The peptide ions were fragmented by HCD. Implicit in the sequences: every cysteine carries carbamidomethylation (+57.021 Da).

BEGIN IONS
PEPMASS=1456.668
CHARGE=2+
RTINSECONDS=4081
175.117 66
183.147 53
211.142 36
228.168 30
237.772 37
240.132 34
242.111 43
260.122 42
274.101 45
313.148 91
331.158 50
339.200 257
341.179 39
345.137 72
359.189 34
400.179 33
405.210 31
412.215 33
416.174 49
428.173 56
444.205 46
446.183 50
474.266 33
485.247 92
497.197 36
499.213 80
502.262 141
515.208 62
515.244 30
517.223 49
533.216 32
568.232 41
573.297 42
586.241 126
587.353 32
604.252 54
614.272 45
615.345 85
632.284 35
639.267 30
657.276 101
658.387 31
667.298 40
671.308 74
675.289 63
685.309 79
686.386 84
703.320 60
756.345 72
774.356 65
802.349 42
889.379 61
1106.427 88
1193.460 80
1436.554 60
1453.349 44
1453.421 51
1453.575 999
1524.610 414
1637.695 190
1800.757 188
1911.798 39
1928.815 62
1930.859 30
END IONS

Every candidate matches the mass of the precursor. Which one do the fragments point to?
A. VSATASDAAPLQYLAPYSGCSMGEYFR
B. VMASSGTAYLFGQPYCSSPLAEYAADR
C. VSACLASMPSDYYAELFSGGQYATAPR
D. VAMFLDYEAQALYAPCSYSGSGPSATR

A.

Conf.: 99%
Peak assignments: 1453.575 y12; 1524.610 y13; 339.200 int(PLQ); 1637.695 y14; 1800.757 y15; 502.262 int(PLQY); 485.247 y3; 1106.427 y9; 615.345 int(PLQYL); 686.386 int(PLQYLA); 1193.460 y10; 685.309 b8-H2O; 671.308 y5; 345.137 int(ASDA); 756.345 b9-H2O; 175.117 y1; 774.356 b9; 1928.815 y16; 889.379 y7; 703.320 b8; 1436.554 y12-NH3; 183.147 int(PL-CO); 331.158 int(SATA); 274.101 int(ASD); 614.272 b7-H2O; 242.111 int(SAT-H2O); 802.349 y6; 260.122 int(SAT); 341.179 b4-H2O; 1911.798 y16-NH3; 497.197 int(GEYF); 211.142 int(PL); 632.284 b7; 240.132 b3-H2O; 359.189 b4; 412.215 b5-H2O; 405.210 int(LQY)